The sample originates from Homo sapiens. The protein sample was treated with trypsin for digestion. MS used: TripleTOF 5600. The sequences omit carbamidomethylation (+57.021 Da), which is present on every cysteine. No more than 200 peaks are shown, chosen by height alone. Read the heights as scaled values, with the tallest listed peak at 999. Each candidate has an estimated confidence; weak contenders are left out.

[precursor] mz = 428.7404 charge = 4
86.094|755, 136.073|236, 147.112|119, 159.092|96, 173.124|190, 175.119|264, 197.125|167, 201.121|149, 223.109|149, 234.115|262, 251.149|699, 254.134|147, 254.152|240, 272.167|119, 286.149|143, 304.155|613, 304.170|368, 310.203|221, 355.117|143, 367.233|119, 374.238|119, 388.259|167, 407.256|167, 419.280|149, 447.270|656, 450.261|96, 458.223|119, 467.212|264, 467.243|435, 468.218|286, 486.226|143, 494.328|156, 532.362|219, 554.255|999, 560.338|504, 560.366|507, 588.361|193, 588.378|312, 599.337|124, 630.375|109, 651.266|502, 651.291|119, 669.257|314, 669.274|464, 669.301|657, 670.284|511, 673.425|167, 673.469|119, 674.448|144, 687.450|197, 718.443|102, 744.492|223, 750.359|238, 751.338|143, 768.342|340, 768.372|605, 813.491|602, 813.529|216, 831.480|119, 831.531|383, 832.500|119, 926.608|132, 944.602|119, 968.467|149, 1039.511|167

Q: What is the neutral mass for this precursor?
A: A neutral mass of 1710.932 Da follows from (m/z − 1.00728) × 4.

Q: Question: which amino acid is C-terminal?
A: That is arginine (R).

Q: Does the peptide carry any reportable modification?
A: Negative.

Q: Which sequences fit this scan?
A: LHPVILASIVDSYER, 99%

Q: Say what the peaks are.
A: 554.26 [y4] | 86.09 [immonium L/I] | 251.15 [b2] | 447.27 [b4] | 304.16 [y2] | 813.49 [b8-H2O] | 560.37 [b5] | 651.27 [y5-H2O] | 669.27 [y5] | 768.34 [y6] | 175.12 [y1] | 234.12 [y3^2] | 136.07 [immonium Y] | 532.36 [a5] | 1039.51 [y9] | 407.26 [b8-H2O^2] | 673.43 [b6] | 201.12 [int SI] | 968.47 [y8] | 751.34 [y6-NH3] | 286.15 [y2-H2O] | 944.60 [b9]

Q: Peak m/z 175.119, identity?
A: m/z 175.119 is due to y1, that is, the last residue (R), charge 1+.

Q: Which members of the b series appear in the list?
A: b2, b4, b5, b6 and b9.